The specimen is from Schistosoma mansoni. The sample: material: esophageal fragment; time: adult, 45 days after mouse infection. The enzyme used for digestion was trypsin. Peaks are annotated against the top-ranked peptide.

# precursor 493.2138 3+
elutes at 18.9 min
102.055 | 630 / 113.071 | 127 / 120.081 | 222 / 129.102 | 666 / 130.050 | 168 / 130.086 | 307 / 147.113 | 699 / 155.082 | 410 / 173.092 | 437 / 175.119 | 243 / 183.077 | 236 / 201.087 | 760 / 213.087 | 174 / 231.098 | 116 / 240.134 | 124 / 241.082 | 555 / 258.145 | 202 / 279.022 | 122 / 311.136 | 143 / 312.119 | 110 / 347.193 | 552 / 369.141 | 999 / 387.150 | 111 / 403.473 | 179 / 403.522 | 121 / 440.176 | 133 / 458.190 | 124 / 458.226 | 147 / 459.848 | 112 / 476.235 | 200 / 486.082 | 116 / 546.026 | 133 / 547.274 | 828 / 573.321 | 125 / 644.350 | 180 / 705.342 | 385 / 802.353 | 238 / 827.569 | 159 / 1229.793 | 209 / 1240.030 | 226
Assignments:
147.113,y1 +K
347.193,y3 +AE
476.235,y4 +E
547.274,y5 +A
705.342,y7 +GT
387.150,b3 +EEQ
458.190,b4 +A
129.102,y1-H2O
130.086,y1-NH3
258.145,y2-H2O
458.226,y4-H2O
802.353,y8-H2O
241.082,b2-H2O
369.141,b3-H2O
440.176,b4-H2O
102.055,a1
231.098,a2
155.082,TA-H2O internal
173.092,TA internal
183.077,AE-H2O internal
201.087,AE internal
Best match: EEQAEADGTAEAEK
Certainty: almost certain, 99%
Monoisotopic mass: 1476.6216 Da | Mass error: -1.4 ppm | Bonds covered: 7 of 13 | Observed mass: 1476.620 Da | Residues whose order the peaks leave open: E1-Q3, E5-D7, G8-T9, A12-E13